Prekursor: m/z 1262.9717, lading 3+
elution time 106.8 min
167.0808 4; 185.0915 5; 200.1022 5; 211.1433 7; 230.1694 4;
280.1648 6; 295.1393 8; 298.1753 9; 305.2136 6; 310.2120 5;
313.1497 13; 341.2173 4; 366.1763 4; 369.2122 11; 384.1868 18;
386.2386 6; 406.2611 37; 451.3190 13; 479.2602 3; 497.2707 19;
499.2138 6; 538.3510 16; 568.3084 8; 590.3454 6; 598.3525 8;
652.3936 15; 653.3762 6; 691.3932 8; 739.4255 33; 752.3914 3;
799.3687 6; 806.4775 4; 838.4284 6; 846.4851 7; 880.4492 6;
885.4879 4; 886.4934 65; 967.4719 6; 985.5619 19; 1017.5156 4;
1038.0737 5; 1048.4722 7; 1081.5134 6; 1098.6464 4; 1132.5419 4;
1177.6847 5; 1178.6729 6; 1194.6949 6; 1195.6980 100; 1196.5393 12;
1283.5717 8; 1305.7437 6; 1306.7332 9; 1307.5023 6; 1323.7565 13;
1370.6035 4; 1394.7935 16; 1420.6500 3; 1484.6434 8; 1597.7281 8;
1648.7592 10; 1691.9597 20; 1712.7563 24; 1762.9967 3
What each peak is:
* 451.32 = y1
* 538.35 = y2
* 652.39 = y3
* 739.43 = y4
* 886.49 = y5
* 985.56 = y6
* 1098.65 = y7
* 1195.70 = y8
* 598.35 = y8++
* 1323.76 = y9
* 1394.79 = y10
* 1691.96 = y13
* 846.49 = y13++
* 1763.00 = y14
* 1038.07 = y17++
* 406.26 = b1
* 590.35 = b3
* 691.39 = b4
* 838.43 = b5
* 967.47 = b6
* 1081.51 = b7
* 1196.54 = b8
* 1283.57 = b9
* 1370.60 = b10
* 1484.64 = b11
* 1597.73 = b12
* 1712.76 = b13
* 1177.68 = y8-H2O
* 1178.67 = y8-NH3
* 1305.74 = y9-H2O
* 1306.73 = y9-NH3
* 653.38 = y9-H2O++
* 1017.52 = b7-CH4SO
* 1132.54 = b8-CH4SO
* 1420.65 = b11-CH4SO
* 1648.76 = b13-CH4SO
* 167.08 = internal PS-H2O
* 185.09 = internal PS
* 200.10 = internal QA
* 211.14 = internal PL
* 280.16 = internal PSL-H2O
* 295.14 = internal PSQ-H2O
* 298.18 = internal PSL
* 310.21 = internal PLV
* 313.15 = internal PSQ
* 369.21 = internal APSL
* 384.19 = internal PSQA
* 497.27 = internal PSLAQ
* 305.21 = tag ion
Putative peptide: [TMTpro]-TPSTM[Oxidation]ENDSSNLDPSQAPSLAQPLVFSNSK[TMTpro]
Confidence in the match: 99%
Not ruled out: none found
Precursor mass error: +0.5 ppm
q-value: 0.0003
Protein's organism: Homo sapiens
Measured neutral mass: 3785.893 Da
Order not fixed by the main ion series: P2-S3, P14-Q16, P18-L20

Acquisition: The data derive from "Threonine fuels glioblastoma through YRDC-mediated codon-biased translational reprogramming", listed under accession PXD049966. Taxonomy: Homo sapiens. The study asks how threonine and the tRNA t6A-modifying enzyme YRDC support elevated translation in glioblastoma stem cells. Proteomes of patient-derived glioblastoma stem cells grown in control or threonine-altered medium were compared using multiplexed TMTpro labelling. Recorded for this sample: strain: GSC456; material: glioblastoma stem cells; health: glioblastoma; fraction: 04. The peptides come from proteins digested with trypsin. Note that the data were acquired on Orbitrap Fusion Lumos with HCD fragmentation.